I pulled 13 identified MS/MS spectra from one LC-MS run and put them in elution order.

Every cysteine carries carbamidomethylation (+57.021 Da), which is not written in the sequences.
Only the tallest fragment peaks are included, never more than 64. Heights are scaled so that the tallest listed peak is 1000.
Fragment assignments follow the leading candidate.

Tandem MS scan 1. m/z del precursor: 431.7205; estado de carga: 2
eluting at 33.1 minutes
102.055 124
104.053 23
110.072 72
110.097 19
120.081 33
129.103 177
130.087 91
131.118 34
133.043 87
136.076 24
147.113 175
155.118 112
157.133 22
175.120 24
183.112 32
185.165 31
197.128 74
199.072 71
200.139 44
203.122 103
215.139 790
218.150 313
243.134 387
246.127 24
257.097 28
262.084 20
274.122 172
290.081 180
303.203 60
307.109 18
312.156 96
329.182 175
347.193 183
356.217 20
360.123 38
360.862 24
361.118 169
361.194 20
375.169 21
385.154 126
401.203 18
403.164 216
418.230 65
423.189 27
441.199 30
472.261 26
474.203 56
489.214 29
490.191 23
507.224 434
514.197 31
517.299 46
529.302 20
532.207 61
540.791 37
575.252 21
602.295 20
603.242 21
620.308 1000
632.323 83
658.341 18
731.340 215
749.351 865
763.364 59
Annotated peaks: y1 +K = 147.11, y2 +A = 218.15, y3 +E = 347.19, y4 +C = 507.22, y5 +L = 620.31, y6 +E = 749.35, b2 +IE = 243.13, b3 +L = 356.22, y1-H2O = 129.10, y1-NH3 = 130.09, y2-H2O = 200.14, y3-H2O = 329.18, y4-H2O = 489.21, y5-H2O = 602.30, y6-H2O = 731.34, a2 = 215.14, internal LC-CO = 246.13, internal CE-CO = 262.08, internal LC = 274.12, internal CE = 290.08, internal CEA = 361.12, internal ELC-H2O = 385.15, internal ELC = 403.16, internal LCEA = 474.20, internal ELCE = 532.21, imm E = 102.06, imm C(cam) = 133.04
Best match: IELCEAK - 0.99
Mods: only the fixed ones | Molecular formula: C36H63N9O13S | Stretches of unproven order: none

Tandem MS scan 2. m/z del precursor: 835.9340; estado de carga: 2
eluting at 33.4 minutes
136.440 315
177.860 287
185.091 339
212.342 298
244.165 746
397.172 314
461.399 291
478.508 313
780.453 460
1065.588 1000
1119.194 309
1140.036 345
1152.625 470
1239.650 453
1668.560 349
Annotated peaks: y2 +PK = 244.17, y7 = 780.45, y10 +PTS = 1065.59, y11 +S = 1152.63, y12 +S = 1239.65, internal SP = 185.09
Best match: QTTTSSPTSPTQPIPK - 0.90
Mods: none | Molecular formula: C71H119N19O27 | Stretches of unproven order: Q1-T4, P7-S9, P10-I14, P15-K16

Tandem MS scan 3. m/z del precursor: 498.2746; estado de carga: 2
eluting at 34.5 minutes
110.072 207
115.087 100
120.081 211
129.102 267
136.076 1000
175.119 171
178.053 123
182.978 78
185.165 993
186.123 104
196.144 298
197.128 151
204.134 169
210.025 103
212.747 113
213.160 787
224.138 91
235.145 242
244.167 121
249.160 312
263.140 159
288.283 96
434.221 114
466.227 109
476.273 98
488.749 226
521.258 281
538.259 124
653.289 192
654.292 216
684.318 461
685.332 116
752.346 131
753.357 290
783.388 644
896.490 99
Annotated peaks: y2 +GK = 204.13, y4 +TE = 434.22, y5 +S = 521.26, y6 +Y = 684.32, y7 +V = 783.39, b2 +VL = 213.16, y1-H2O = 129.10, y2-H2O = 186.12, a2 = 185.17, internal VY-CO = 235.15, internal VY = 263.14, imm Y = 136.08
Best match: VLVYSTEGK - 0.99
Mods: none | Molecular formula: C45H74N10O15 | Stretches of unproven order: V1-L2, T6-E7, G8-K9

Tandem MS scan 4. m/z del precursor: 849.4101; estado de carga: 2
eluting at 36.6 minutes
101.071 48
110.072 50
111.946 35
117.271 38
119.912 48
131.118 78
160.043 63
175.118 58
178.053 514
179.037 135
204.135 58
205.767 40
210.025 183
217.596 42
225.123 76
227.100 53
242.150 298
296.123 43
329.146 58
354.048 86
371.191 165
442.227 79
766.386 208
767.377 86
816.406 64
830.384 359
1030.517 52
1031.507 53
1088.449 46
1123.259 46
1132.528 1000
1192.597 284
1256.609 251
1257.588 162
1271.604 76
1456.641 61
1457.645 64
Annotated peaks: y1 +R = 175.12, y7 = 830.38, y9 +SI = 1030.52, y11 +PE = 1256.61, b2 +LQ = 242.15, b3 +E = 371.19, b4 +A = 442.23, y7-CH4SO = 766.39, y11-CH4SO = 1192.60, b2-NH3 = 225.12, internal QEA = 329.15, imm Q = 101.07
Best match: LQEAPESIPQGEM(+15.99)PR - 0.90
Mods: oxidation on M13 | Molecular formula: C71H116N20O26S | Stretches of unproven order: L1-Q2, P5-E6, S7-I8, P9-P14

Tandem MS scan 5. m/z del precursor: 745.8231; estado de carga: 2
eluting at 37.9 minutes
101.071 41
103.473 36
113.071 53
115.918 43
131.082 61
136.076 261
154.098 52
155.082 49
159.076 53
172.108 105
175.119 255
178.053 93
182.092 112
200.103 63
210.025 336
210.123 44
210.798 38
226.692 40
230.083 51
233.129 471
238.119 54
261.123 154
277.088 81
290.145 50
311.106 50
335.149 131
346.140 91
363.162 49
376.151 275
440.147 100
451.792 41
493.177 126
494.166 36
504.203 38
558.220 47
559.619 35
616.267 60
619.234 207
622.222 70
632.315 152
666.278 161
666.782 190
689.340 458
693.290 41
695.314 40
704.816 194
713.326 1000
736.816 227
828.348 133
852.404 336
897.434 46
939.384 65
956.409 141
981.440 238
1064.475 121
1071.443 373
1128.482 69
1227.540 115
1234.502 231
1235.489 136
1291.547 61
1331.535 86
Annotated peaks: y1 +R = 175.12, y2 +C = 335.15, y5 +PSI = 632.32, y6 +G = 689.34, y7 +Y = 852.40, y8 +E = 981.44, y9 +M(+15.99) = 1128.48, y10 +Y = 1291.55, b2 +QA = 200.10, b3 +Y = 363.16, y9-CH4SO = 1064.48, y10-CH4SO = 1227.54, b2-H2O = 182.09, b3-NH3 = 346.14, b4-NH3 = 493.18, b5-NH3 = 622.22, a1 = 101.07, a2 = 172.11, precursor-H2O^2 = 736.82, internal YM(+15.99)E = 440.15, imm Y = 136.08
Best match: QAYM(+15.99)EYGPSICR - 0.99
Mods: oxidation on M4 | Molecular formula: C63H95N17O21S2 | Stretches of unproven order: Q1-A2, P8-I10

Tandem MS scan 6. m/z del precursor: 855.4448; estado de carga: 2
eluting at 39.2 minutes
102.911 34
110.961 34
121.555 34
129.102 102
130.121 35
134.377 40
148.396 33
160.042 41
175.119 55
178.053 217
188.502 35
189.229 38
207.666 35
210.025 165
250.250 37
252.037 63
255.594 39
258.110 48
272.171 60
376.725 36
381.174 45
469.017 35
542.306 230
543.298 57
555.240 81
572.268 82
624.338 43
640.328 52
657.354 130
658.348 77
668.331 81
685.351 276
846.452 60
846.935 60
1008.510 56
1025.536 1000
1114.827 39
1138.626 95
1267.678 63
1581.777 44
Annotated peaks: y1 +R = 175.12, y2 +P = 272.17, y5 +GNV = 542.31, y10 = 1025.54, y11 +I = 1138.63, y12 +E = 1267.68, y15 +GEQ = 1581.78, b5 = 572.27, b6 +I = 685.35, y10-NH3 = 1008.51, b5-NH3 = 555.24, b6-NH3 = 668.33, a6 = 657.35, precursor-NH3^2 = 846.94, internal EQ = 258.11
Best match: KGEQEIPGLTDGNVPR - 0.90
Mods: none | Molecular formula: C72H120N22O26 | Stretches of unproven order: G2-Q4, P7-D11, G12-V14

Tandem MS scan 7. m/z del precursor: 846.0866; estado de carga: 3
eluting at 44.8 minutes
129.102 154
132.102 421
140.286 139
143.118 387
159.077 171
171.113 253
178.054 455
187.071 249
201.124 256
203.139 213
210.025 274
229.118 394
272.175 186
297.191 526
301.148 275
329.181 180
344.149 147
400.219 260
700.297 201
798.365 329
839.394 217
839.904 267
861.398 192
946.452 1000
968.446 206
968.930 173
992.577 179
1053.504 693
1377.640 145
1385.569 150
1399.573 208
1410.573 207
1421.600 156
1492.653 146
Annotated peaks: y1 +I = 132.10, y2 +A = 203.14, b2 +AV = 171.11, b4 +SA = 329.18, b5 +A = 400.22, b11 = 992.58, b19^2 = 946.45, b21^2 +VD = 1053.50, a2 = 143.12, internal SA = 159.08, internal DA = 187.07, internal DI-CO = 201.12, internal DI = 229.12, internal PAK = 297.19
Best match: AVSAAPAKPAKPQDDDDVDVDIDAI - 0.90
Mods: none | Molecular formula: C108H174N28O42 | Stretches of unproven order: A1-V2, S3-A4, P6-K11, P12-D19, V20-D21, I22-D23

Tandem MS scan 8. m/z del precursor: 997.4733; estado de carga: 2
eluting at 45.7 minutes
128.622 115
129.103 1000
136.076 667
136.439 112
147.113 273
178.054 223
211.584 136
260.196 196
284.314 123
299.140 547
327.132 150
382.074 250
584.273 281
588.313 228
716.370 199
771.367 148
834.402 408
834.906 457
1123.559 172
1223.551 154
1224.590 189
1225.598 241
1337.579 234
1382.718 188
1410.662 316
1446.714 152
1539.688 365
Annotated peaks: y1 +K = 147.11, y2 +L = 260.20, y9 = 1123.56, y10 +T = 1224.59, y12 +DA = 1410.66, y13 +E = 1539.69, y14^2 +K = 834.40, b2 +YY = 327.13, b4 +KE = 584.27, y1-H2O = 129.10, a2 = 299.14, imm Y = 136.08, y14^2+i = 834.91, y10+i = 1225.60
Best match: YYKEDATEEEAYEILK - 0.90
Mods: none | Molecular formula: C90H132N18O33 | Stretches of unproven order: D5-A6, E8-I14

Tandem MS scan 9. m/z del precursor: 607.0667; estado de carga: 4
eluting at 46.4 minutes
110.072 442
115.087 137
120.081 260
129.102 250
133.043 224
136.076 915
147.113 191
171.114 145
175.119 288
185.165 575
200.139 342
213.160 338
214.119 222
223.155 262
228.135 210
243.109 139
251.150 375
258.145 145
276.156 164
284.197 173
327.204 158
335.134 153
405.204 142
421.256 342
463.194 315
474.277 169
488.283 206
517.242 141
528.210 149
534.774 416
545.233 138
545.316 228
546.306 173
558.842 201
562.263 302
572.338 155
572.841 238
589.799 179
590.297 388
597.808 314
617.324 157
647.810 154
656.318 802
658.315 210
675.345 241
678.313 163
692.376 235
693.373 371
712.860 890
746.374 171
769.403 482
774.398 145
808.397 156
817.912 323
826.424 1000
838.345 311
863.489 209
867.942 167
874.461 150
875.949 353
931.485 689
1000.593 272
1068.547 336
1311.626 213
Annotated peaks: y1 +R = 175.12, y4 +ALE = 488.28, y5 +E = 617.32, y6 +E = 746.37, y7 +K = 874.46, y8 +G = 931.49, y9 +H = 1068.55, y9^2 = 534.77, y11 +DQ = 1311.63, y11^2 = 656.32, y12^2 +I = 712.86, y13^2 +L = 769.40, y14^2 +N = 826.42, y15^2 +V = 875.95, b3 +YGN = 335.13, b4 +Q = 463.19, b5 +V = 562.26, b6 +L = 675.35, y10-H2O^2 = 589.80, y10-NH3^2 = 590.30, y11-NH3^2 = 647.81, y14-NH3^2 = 817.91, b5-NH3 = 545.23, b6-NH3 = 658.32, internal VL-CO = 185.17, internal QV-CO = 200.14, internal VL = 213.16, internal VN = 214.12, internal QV = 228.14, internal NQ = 243.11, internal KE = 258.15, internal LVN = 327.20, imm H = 110.07, imm Y = 136.08
Best match: YGNQVLVNLIDQHGKEEALER - 0.99
Mods: none | Molecular formula: C105H169N31O35 | Stretches of unproven order: Y1-N3, D11-Q12, A18-E20

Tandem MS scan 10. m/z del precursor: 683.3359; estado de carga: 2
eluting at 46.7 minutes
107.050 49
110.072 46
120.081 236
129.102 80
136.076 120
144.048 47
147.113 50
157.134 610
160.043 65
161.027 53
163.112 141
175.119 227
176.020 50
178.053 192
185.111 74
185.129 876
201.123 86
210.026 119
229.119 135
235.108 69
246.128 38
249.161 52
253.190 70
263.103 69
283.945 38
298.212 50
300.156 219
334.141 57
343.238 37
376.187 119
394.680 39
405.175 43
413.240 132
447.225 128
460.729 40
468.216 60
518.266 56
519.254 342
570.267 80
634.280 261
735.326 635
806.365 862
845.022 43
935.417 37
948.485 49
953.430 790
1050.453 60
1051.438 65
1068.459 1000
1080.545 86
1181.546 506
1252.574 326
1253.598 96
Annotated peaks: y1 +R = 175.12, y4 +QSE = 519.25, y5 +D = 634.28, y6 +T = 735.33, y7 +A = 806.37, y8 +F = 953.43, y9 +D = 1068.46, y10 +L = 1181.55, y11 +A = 1252.57, b2 +IA = 185.13, b3 +L = 298.21, b4 +D = 413.24, y7-H2O^2 = 394.68, y8-H2O = 935.42, y8-H2O^2 = 468.22, y9-H2O = 1050.45, y9-NH3 = 1051.44, a2 = 157.13, internal LD-CO = 201.12, internal LD = 229.12, internal DF-CO = 235.11, internal DF = 263.10, internal ALD = 300.16, internal DFA = 334.14, internal LDF = 376.19, internal ALDF = 447.23, imm F = 120.08
Best match: IALDFATDQSER - 0.99
Mods: none | Molecular formula: C58H92N16O22 | Stretches of unproven order: Q9-E11

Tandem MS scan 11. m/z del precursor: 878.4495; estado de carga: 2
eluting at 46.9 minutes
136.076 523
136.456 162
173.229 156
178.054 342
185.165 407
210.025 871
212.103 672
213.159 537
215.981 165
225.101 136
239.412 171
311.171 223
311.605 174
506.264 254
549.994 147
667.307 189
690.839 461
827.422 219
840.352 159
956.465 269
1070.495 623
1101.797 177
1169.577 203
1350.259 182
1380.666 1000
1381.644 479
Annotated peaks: y7 = 827.42, y8 +E = 956.47, y10 +VN = 1169.58, y12 +PN = 1380.67, y12^2 = 690.84, b2 +VL = 213.16, a2 = 185.17, internal PN = 212.10, internal PNV = 311.17, imm Y = 136.08
Best match: VLYPNVNEDETPLPR - 0.90
Mods: none | Molecular formula: C78H122N20O26 | Stretches of unproven order: V1-L2, P4-N5, V6-N7, D9-R15

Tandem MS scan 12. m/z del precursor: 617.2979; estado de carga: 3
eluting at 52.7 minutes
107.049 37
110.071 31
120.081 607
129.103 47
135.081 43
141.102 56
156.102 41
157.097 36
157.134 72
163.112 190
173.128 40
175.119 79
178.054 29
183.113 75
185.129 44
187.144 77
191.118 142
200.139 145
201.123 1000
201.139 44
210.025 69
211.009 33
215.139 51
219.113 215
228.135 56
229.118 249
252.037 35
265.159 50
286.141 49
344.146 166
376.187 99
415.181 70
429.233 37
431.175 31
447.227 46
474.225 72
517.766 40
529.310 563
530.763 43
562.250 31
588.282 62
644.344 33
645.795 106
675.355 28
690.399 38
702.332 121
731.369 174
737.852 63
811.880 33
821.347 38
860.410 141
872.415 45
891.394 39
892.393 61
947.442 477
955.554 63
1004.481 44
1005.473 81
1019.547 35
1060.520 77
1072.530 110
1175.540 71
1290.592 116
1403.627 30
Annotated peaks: y1 +R = 175.12, y4 +PKE = 529.31, y4^2 = 265.16, y5 +D = 644.34, y6 +S = 731.37, y7 +E = 860.41, y8 +S = 947.44, y8^2 = 474.23, y9 +L = 1060.52, y9^2 = 530.76, y10 +D = 1175.54, y10^2 = 588.28, y11 +D = 1290.59, y11^2 = 645.80, y12^2 +L = 702.33, y13^2 +A = 737.85, b2 +DI = 229.12, b3 +F = 376.19, b4 +A = 447.23, a2 = 201.12, internal AL-CO = 157.13, internal AL = 185.13, internal FA-CO = 191.12, internal FA = 219.11, internal LDD = 344.15, internal ALDD = 415.18, internal DDLS = 431.18, imm F = 120.08
Best match: DIFALDDLSESDPKER - 0.99
Mods: none | Molecular formula: C79H124N20O31 | Stretches of unproven order: D1-I2, P13-E15

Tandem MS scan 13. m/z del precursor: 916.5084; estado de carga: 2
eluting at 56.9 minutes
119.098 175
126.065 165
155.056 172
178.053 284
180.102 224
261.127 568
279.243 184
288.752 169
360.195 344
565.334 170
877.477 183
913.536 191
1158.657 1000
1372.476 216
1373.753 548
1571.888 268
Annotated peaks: y8 = 877.48, y11 +PLA = 1158.66, y14 +GSA = 1373.75, y16 +VV = 1571.89, b2 +IM(+15.99) = 261.13, b3 +V = 360.20
Best match: IM(+15.99)VVGSAPLAGNVLTFAR - 0.90
Mods: oxidation on M2 | Molecular formula: C82H138N22O23S | Stretches of unproven order: I1-M2, G5-A7, P8-A10, G11-R18

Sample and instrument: Digest: trypsin. Instrument: Q Exactive; fragmentation: HCD.